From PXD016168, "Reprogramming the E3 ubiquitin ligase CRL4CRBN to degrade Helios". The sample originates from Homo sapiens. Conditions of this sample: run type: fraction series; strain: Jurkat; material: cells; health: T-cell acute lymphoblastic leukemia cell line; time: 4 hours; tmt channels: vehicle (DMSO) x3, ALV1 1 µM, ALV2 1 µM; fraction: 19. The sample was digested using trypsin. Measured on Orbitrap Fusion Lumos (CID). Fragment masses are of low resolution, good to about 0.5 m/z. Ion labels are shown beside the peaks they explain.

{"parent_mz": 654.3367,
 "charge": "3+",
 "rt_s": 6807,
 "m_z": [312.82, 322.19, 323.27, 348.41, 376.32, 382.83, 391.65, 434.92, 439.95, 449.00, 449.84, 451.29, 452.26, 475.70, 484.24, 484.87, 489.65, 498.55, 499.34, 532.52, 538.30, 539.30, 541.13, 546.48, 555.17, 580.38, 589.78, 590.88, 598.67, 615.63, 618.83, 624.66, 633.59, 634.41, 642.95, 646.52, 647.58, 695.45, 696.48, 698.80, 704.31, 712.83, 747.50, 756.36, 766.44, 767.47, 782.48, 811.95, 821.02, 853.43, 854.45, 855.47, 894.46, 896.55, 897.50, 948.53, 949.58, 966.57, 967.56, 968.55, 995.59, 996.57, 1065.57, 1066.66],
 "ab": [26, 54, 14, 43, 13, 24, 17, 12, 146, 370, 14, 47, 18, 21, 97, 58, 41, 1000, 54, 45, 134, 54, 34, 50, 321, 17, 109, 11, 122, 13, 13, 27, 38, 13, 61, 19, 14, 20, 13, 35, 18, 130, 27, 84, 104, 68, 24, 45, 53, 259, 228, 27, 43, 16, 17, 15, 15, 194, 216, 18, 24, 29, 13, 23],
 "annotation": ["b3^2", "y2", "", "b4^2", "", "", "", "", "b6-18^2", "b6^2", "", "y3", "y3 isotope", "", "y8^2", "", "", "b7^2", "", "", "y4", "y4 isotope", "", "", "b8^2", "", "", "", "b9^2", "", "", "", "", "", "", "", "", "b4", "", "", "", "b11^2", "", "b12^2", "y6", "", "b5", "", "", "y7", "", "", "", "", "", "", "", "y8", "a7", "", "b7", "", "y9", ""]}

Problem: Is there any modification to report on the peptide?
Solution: Yes, the following: a TMT 6/10/11-plex tag on the N-terminus.

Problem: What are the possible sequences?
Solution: (+229.16)-HEQASNVLSDISEFR (99%)

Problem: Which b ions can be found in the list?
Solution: b3, b4, b5, b6, b7, b8, b9, b11 and b12.